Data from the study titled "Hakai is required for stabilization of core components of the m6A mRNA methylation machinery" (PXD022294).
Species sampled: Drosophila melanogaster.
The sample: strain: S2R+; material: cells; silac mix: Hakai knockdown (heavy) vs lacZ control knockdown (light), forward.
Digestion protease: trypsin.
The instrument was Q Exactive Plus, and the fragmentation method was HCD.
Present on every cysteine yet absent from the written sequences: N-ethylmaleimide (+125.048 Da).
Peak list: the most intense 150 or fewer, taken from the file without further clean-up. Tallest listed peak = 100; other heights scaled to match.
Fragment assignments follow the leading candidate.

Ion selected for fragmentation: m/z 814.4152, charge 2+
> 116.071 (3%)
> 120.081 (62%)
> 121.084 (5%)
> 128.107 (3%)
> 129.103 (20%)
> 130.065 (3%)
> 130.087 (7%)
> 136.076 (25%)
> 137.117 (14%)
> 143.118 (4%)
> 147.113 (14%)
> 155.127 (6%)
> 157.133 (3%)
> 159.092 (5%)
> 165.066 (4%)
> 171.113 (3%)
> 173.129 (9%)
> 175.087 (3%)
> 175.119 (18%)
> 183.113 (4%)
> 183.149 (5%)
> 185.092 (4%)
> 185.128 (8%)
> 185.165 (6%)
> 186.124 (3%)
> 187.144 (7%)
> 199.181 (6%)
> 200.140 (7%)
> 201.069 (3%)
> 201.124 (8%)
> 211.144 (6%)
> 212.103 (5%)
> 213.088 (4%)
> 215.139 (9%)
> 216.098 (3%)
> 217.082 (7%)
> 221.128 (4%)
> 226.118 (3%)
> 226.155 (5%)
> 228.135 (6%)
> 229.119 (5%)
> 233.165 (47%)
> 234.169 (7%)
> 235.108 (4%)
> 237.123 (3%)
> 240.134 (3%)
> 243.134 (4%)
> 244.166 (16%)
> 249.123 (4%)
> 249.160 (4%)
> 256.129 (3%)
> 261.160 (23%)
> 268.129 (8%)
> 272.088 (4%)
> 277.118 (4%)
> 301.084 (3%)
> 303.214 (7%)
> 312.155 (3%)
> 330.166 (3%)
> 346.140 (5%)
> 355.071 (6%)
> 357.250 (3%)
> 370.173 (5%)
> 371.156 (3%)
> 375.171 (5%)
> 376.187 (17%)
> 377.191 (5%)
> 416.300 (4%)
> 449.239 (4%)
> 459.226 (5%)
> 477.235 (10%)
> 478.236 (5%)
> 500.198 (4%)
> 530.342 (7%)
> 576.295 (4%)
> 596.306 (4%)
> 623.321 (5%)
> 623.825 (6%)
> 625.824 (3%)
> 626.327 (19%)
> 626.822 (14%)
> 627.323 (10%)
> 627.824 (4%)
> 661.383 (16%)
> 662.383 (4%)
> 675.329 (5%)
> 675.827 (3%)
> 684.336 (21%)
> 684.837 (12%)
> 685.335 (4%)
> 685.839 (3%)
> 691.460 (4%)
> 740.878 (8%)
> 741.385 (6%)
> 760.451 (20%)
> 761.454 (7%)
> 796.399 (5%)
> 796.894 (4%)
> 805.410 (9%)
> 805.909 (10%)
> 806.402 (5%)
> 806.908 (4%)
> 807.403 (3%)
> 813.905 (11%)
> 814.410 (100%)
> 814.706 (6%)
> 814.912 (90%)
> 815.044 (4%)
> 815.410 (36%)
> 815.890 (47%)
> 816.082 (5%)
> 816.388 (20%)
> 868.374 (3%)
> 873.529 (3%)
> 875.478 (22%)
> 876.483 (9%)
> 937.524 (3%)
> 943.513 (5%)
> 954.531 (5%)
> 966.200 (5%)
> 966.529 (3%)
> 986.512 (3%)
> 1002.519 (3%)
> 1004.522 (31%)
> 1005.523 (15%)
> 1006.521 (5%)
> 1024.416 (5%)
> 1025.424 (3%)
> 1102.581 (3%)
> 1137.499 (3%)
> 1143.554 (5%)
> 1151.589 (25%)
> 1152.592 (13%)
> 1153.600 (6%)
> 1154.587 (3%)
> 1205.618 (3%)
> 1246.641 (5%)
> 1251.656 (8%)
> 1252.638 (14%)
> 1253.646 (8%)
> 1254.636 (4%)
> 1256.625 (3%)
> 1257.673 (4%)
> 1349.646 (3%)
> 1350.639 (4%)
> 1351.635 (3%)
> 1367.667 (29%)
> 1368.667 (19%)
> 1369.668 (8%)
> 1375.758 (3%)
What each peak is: y1 +R (175.119) | y2 +K (303.214) | y3 +L (416.300) | y4 +N (530.342) | y5 +M (661.383) | y6 +V (760.451) | y7 +D (875.478) | y8 +E (1004.522) | y9 +F (1151.589) | y9(2+) (576.295) | y10 +T (1252.638) | y11 +D (1367.667) | y11(2+) (684.336) | y12(2+) +L (740.878) | b2 +FL (261.160) | b3 +D (376.187) | b4 +T (477.235) | b7 +FED (868.374) | y8-18 (986.512) | y11-18 (1349.646) | y11-17 (1350.639) | y11-18(2+) (675.329) | b4-18 (459.226) | a2 (233.165) | a4 (449.239) | precursor-18(2+) (805.410) | precursor(2+) (814.410) | int NL-28 (200.140) | int LD-28 (201.124) | int DT (217.082) | int TF-28 (221.128) | int NL (228.135) | int LD (229.119) | int TF (249.123) | int FE (277.118) | int LDT-18 (312.155) | int LDT (330.166) | F immonium (120.081) | F immonium iso1 (121.084) | a2 iso1 (234.169) | b3 iso1 (377.191) | b4 iso1 (478.236) | y5 iso1 (662.383) | y11-18(2+) iso1 (675.827) | y11(2+) iso1 (684.837) | y11(2+) iso2 (685.335) | y11(2+) iso3 (685.839) | y12(2+) iso1 (741.385) | y6 iso1 (761.454) | precursor-18(2+) iso1 (805.909) | precursor(2+) iso1 (814.912) | precursor(2+) iso2 (815.410) | y7 iso1 (876.483) | y8 iso1 (1005.523) | y8 iso2 (1006.521) | y9 iso1 (1152.592) | y9 iso2 (1153.600) | y10 iso1 (1253.646) | y11-17 iso1 (1351.635) | y11 iso1 (1368.667) | y11 iso2 (1369.668)
Candidate sequences:
1) FLDTFEDVMNLKR (prob. 99%)
PTMs: none
Calculated monoisotopic mass: 1626.8076 Da
Precursor error: +5.1 ppm
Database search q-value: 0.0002
Source protein: Zinc finger protein ZPR1 (Zpr1, Q9W379)
Residues: 387-399
Protein's organism: Drosophila melanogaster
Order taken from the database: none